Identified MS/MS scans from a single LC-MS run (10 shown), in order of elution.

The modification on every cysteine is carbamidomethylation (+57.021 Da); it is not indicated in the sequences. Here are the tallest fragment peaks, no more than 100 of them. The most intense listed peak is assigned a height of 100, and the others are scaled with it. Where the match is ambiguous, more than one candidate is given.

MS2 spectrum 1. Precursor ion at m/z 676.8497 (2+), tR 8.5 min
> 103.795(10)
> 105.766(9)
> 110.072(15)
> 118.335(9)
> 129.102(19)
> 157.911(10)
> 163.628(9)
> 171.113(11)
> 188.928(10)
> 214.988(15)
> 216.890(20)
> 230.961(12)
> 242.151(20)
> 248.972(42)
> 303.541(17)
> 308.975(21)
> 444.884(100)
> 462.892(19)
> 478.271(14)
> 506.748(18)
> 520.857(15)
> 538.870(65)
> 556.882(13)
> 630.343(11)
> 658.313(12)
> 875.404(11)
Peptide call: AVAVHGGVSADNQK (probable, 90%)
Modifications: none; Share of listed intensity explained: 21%; Cleavages seen: 4 of 13; Protein: RNA helicase (H312_01872, A0A059F0M0); Residues: 201-214
Ion assignments: {"110.072": "H immonium", "129.102": "y1-H2O", "171.113": "b2", "242.151": "b3", "478.271": "b5", "506.748": "y10 2+", "875.404": "y9"}

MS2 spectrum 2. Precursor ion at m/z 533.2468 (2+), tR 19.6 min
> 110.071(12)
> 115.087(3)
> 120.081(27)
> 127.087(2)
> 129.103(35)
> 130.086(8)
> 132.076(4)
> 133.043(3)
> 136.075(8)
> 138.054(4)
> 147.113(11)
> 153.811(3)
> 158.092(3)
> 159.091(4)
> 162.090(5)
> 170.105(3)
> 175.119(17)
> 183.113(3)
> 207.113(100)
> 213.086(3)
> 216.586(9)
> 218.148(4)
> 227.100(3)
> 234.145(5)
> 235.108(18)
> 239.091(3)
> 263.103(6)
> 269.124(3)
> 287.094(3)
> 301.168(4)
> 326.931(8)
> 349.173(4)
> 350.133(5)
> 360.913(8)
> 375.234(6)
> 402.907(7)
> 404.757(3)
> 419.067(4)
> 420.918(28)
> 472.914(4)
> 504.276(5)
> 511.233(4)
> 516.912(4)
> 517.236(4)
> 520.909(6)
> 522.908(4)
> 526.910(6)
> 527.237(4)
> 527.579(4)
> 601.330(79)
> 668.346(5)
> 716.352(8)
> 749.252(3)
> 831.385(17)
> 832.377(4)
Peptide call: SFDDPELSR (secure, 99%)
Modifications: none; Share of listed intensity explained: 55%; Cleavages seen: 6 of 8; Protein: Hsp70-like protein (H312_02450, A0A059EYP3); Residues: 80-88
Ion assignments: {"120.081": "F immonium", "158.092": "y1-NH3", "175.119": "y1", "207.113": "a2", "213.086": "int. DP", "227.100": "int. PE", "235.108": "b2", "263.103": "int. FD", "301.168": "y5 2+", "350.133": "b3", "375.234": "y3", "504.276": "y4", "601.330": "y5", "716.352": "y6", "831.385": "y7"}

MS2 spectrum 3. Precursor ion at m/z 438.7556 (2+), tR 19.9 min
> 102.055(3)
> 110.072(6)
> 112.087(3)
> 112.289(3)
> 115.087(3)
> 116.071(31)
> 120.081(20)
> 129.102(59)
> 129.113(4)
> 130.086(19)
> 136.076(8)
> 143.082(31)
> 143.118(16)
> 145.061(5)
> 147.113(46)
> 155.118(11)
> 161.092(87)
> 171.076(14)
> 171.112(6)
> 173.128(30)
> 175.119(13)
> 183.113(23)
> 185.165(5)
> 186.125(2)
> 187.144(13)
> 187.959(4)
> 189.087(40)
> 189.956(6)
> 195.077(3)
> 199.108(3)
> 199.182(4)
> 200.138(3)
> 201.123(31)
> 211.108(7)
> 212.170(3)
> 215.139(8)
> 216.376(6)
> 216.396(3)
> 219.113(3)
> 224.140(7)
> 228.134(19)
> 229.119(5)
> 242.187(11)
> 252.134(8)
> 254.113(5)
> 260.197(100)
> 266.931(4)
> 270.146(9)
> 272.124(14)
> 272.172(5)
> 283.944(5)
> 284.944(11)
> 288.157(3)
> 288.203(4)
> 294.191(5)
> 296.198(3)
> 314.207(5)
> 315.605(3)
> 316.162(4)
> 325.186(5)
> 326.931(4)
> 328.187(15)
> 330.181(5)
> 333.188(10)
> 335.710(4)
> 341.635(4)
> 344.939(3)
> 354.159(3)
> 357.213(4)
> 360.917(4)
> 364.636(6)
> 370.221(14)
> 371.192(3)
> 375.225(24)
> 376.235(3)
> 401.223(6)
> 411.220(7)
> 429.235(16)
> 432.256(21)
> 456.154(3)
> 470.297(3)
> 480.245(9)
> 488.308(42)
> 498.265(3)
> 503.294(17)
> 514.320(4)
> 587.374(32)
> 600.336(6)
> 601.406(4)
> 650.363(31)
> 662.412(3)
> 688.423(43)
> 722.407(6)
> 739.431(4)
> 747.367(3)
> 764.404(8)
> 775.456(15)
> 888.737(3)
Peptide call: TSTVLDLK (secure, 99%)
Modifications: none; Share of listed intensity explained: 58%; Cleavages seen: 7 of 7; Protein: 60S ribosomal protein L6 (H312_01443, A0A059F2H5); Residues: 106-113
Ion assignments: {"129.102": "y1-H2O", "130.086": "y1-NH3", "147.113": "y1", "161.092": "a2", "171.076": "b2-H2O", "173.128": "int. TV-CO", "183.113": "int. TV-H2O", "189.087": "b2", "201.123": "int. TV", "229.119": "int. LD", "242.187": "y2-H2O", "260.197": "y2", "270.146": "int. STV-H2O", "272.124": "b3-H2O", "288.157": "int. STV", "294.191": "y5 2+", "296.198": "int. TVL-H2O", "314.207": "int. TVL", "328.187": "int. VLD", "335.710": "y6-H2O 2+", "357.213": "y3-H2O", "371.192": "b4-H2O", "375.225": "y3", "429.235": "int. TVLD", "470.297": "y4-H2O", "488.308": "y4", "587.374": "y5", "688.423": "y6", "775.456": "y7"}

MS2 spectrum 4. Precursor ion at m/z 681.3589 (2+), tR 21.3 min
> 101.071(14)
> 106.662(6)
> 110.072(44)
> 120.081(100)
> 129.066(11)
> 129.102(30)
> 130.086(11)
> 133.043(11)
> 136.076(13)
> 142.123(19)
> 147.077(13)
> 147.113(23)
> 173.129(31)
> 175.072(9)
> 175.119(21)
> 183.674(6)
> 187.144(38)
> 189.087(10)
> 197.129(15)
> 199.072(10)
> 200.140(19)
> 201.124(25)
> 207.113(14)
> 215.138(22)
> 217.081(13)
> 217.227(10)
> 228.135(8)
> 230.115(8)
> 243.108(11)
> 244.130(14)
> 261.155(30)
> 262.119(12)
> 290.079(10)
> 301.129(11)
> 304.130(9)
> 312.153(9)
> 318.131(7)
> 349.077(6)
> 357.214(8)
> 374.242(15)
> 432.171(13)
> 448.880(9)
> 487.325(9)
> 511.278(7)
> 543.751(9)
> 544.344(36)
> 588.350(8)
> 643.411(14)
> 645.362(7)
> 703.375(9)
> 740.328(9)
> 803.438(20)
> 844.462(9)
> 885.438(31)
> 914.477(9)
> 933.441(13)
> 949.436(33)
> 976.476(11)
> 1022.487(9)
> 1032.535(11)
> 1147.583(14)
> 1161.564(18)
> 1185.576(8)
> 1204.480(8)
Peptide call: LTDTQCVGLLNK (secure, 99%)
Modifications: only the fixed ones; Share of listed intensity explained: 35%; Cleavages seen: 9 of 11; Protein: glutamine--tRNA ligase (H312_02431, A0A059EYP9); Residues: 587-598
Ion assignments: {"101.071": "Q immonium", "129.102": "y1-H2O", "130.086": "y1-NH3", "133.043": "C(cam) immonium", "147.113": "y1", "187.144": "a2", "197.129": "b2-H2O", "215.138": "b2", "244.130": "y2-NH3", "261.155": "y2", "312.153": "b3-H2O", "318.131": "int. TDT", "357.214": "y3-NH3", "374.242": "y3", "487.325": "y4", "544.344": "y5", "643.411": "y6", "803.438": "y7", "914.477": "y8-NH3", "1032.535": "y9", "1147.583": "y10"}

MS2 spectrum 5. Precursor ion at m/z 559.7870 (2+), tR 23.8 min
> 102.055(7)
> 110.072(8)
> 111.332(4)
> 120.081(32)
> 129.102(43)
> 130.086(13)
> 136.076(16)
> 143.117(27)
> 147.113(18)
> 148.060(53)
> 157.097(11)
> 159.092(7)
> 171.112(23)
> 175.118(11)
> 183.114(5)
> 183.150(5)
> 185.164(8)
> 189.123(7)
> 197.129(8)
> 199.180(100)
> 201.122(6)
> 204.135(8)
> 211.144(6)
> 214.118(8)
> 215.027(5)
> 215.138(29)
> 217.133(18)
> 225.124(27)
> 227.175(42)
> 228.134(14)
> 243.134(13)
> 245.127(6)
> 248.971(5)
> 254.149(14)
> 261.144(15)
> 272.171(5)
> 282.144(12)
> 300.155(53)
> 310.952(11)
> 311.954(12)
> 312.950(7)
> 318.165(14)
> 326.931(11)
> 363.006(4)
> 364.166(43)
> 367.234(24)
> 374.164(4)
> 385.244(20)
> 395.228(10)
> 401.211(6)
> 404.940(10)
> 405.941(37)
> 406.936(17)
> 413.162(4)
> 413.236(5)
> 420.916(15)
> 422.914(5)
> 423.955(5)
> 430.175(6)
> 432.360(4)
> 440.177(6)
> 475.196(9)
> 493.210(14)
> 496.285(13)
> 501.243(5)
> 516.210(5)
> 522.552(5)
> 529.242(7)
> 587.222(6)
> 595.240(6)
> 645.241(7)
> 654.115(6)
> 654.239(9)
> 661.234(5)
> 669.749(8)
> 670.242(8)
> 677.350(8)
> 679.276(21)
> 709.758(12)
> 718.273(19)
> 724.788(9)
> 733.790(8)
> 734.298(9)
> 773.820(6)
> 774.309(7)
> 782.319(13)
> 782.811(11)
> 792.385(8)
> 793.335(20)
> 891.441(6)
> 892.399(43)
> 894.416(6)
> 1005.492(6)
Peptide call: IIVNWECGK (secure, 99%)
Modifications: only the fixed ones; Share of listed intensity explained: 31%; Cleavages seen: 8 of 8; Protein: Proteasome subunit beta (H312_00345, A0A059F5D8); Residues: 184-192
Ion assignments: {"102.055": "E immonium", "129.102": "y1-H2O", "130.086": "y1-NH3", "147.113": "y1", "159.092": "W immonium", "199.180": "a2", "204.135": "y2", "227.175": "b2", "364.166": "y3", "430.175": "int. NWE", "475.196": "y4-H2O", "493.210": "y4", "529.242": "int. VNWE", "679.276": "y5", "793.335": "y6", "892.399": "y7", "1005.492": "y8"}

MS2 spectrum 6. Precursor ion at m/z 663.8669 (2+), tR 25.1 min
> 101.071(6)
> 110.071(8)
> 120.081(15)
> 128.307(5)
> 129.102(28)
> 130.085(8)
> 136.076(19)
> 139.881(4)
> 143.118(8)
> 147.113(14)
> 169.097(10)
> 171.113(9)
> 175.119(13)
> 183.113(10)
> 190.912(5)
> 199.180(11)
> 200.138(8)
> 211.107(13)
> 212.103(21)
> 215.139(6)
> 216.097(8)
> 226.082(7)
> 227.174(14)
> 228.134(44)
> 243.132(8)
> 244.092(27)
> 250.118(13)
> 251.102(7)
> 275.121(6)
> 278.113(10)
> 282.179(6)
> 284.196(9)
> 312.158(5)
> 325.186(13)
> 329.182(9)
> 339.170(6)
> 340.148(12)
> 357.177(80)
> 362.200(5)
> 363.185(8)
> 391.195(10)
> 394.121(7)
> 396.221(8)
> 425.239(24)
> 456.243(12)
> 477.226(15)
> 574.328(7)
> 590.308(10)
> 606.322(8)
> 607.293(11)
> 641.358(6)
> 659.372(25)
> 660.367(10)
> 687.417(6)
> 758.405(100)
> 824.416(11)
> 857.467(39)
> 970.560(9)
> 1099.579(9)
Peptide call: INEIVPALNSEK (secure, 99%)
Modifications: none; Share of listed intensity explained: 60%; Cleavages seen: 8 of 11; Protein: tRNA-binding domain-containing protein (H312_01268, A0A059F2D2); Residues: 150-161
Ion assignments: {"129.102": "y1-H2O", "130.085": "y1-NH3", "147.113": "y1", "169.097": "int. PA", "200.138": "a2", "211.107": "b2-NH3", "215.139": "int. EI-CO", "216.097": "int. NE-CO", "226.082": "int. NE-H2O", "228.134": "b2", "243.132": "int. EI", "244.092": "int. NE", "282.179": "int. PAL", "329.182": "a3", "339.170": "b3-H2O", "340.148": "b3-NH3", "357.177": "b3", "363.185": "y3", "396.221": "int. PALN", "456.243": "int. NEIV", "477.226": "y4", "590.308": "y5", "758.405": "y7", "857.467": "y8", "970.560": "y9", "1099.579": "y10"}

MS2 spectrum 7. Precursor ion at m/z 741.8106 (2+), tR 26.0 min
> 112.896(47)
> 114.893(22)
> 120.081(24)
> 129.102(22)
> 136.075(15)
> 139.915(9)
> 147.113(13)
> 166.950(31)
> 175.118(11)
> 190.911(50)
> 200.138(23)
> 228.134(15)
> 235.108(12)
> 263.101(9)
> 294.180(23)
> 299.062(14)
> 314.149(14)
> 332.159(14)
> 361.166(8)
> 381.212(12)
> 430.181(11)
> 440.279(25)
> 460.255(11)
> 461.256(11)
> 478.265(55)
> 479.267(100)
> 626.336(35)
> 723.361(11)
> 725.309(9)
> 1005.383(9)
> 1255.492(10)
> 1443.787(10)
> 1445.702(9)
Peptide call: NLSYCYCFAER (probable, 90%)
Modifications: only the fixed ones; Share of listed intensity explained: 15%; Cleavages seen: 3 of 10; Protein: B box-type domain-containing protein (H312_02958, A0A059EXS1); Residues: 187-197
Ion assignments: {"120.081": "F immonium", "136.075": "Y immonium", "175.118": "y1", "200.138": "a2", "228.134": "b2", "1005.383": "y7", "1255.492": "y9"}

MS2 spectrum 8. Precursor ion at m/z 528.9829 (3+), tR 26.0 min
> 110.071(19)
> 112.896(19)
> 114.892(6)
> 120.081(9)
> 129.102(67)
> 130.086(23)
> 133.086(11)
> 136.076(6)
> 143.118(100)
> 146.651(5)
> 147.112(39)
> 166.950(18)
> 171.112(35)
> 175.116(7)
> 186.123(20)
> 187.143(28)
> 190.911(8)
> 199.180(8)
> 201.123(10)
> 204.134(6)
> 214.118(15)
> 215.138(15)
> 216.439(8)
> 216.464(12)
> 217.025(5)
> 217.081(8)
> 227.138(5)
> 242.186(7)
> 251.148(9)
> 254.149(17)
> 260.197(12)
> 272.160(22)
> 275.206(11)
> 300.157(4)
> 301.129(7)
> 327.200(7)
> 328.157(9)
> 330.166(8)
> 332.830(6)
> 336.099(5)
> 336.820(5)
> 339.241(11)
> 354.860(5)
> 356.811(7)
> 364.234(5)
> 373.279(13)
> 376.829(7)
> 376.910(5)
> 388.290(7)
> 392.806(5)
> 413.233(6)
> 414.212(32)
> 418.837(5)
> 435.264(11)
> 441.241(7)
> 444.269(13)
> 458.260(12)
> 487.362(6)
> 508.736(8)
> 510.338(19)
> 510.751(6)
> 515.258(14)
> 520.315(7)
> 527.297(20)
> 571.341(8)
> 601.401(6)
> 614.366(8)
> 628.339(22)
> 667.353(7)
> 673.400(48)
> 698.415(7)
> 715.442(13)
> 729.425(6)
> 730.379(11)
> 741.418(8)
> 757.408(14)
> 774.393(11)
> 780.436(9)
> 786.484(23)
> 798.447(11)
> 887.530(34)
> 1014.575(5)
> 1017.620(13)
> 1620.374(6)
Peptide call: KSEIIADLNNVIKK (probable, 90%)
Modifications: none; Share of listed intensity explained: 19%; Cleavages seen: 9 of 13
Ion assignments: {"129.102": "y1-H2O", "130.086": "y1-NH3", "147.112": "y1", "275.206": "y2", "388.290": "y3", "458.260": "b4", "487.362": "y4", "571.341": "b5", "601.401": "y5", "698.415": "y6-NH3", "715.442": "y6", "757.408": "b7"}

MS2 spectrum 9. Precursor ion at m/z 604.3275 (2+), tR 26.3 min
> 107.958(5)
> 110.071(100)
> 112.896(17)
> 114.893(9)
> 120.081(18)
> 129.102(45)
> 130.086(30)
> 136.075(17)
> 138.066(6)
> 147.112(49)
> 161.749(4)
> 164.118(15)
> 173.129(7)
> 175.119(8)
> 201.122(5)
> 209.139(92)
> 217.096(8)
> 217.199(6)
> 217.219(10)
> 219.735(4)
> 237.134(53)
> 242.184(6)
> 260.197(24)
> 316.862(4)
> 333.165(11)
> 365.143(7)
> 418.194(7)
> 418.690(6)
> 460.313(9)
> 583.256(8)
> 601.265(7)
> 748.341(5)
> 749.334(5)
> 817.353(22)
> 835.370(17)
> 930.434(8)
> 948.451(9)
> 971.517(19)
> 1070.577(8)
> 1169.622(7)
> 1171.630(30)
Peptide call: HVNSYFSIIK (secure, 99%)
Modifications: none; Share of listed intensity explained: 80%; Cleavages seen: 7 of 9; Protein: Ribosomal protein S19e (H312_01083, A0A059F2T8); Residues: 92-101
Ion assignments: {"110.071": "H immonium", "120.081": "F immonium", "129.102": "y1-H2O", "130.086": "y1-NH3", "136.075": "Y immonium", "147.112": "y1", "173.129": "int. SI-CO", "201.122": "int. SI", "209.139": "a2", "237.134": "b2", "242.184": "y2-H2O", "260.197": "y2", "333.165": "b3-H2O", "365.143": "int. NSY", "418.194": "b7 2+", "460.313": "y4", "583.256": "b5-H2O", "601.265": "b5", "748.341": "b6", "817.353": "b7-H2O", "835.370": "b7", "930.434": "b8-H2O", "948.451": "b8", "971.517": "y8", "1070.577": "y9"}

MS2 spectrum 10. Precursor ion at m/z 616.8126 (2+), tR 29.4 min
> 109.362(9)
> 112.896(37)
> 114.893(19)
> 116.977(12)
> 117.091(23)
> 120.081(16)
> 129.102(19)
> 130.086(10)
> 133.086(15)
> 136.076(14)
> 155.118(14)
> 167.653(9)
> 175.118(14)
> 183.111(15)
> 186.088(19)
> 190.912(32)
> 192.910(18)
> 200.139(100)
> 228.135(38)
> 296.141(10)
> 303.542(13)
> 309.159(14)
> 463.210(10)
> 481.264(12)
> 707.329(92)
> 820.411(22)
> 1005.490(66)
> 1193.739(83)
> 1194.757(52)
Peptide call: NIGQLPFCQR (secure, 98%)
Modifications: only the fixed ones; Share of listed intensity explained: 47%; Cleavages seen: 5 of 9; Protein: Methionine aminopeptidase, type II (H312_00986, A0A059F2Q0); Residues: 280-289
Ion assignments: {"120.081": "F immonium", "175.118": "y1", "186.088": "int. GQ", "200.139": "a2", "228.135": "b2", "463.210": "y3", "707.329": "y5", "820.411": "y6", "1005.490": "y8"}

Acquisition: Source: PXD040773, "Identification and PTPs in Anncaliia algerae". Sample from Anncaliia algerae. The study sought new polar tube proteins of the microsporidian Anncaliia algerae. Polar tubes were purified from germinated spores, and their proteins were extracted in three ways (total extract, SDS extract, and sequential SDS then DTT extract) and identified by LC-MS/MS. Conditions of this sample: material: purified polar tubes from germinated spores; extract: 2.5% SDS extract. The enzyme used for digestion was trypsin. Run on Q Exactive HF, fragmented with HCD.